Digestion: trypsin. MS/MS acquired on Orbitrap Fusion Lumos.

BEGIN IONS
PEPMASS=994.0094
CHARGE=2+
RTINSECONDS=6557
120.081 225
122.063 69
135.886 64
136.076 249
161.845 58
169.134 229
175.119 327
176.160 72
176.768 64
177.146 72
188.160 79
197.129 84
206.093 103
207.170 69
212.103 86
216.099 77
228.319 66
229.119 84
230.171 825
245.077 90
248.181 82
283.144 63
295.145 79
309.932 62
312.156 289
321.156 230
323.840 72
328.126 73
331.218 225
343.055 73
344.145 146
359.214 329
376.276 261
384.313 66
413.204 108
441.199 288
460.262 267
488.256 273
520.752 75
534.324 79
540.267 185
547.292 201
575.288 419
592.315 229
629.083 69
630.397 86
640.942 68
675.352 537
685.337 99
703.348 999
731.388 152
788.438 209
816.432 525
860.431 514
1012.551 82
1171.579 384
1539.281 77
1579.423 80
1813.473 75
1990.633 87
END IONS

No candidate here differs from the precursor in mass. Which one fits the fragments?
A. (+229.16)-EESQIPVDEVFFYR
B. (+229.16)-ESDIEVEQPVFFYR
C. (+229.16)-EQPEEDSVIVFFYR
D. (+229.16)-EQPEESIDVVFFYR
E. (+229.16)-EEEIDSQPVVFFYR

Candidate A. How many b and y ions match? 10 for A, 3 for B, 3 for C, 3 for D and 4 for E.

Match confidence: firm, 99%
Peak annotations:
- immonium F, 120.081
- immonium Y, 136.076
- int. PV-CO, 169.134
- y1, 175.119
- int. PV, 197.129
- int. SQ, 216.099
- int. EV, 229.119
- intact tag, 230.171
- int. DE, 245.077
- int. FF, 295.145
- int. PVD, 312.156
- y2-NH3, 321.156
- a1, 331.218
- int. VDE, 344.145
- b1, 359.214
- int. PVDE, 441.199
- a2, 460.262
- b2, 488.256
- int. PVDEV, 540.267
- a3, 547.292
- b3, 575.288
- a4, 675.352
- b4-H2O, 685.337
- b4, 703.348
- y5, 731.388
- a5, 788.438
- b5, 816.432
- y6, 860.431
- b7, 1012.551
- y9, 1171.579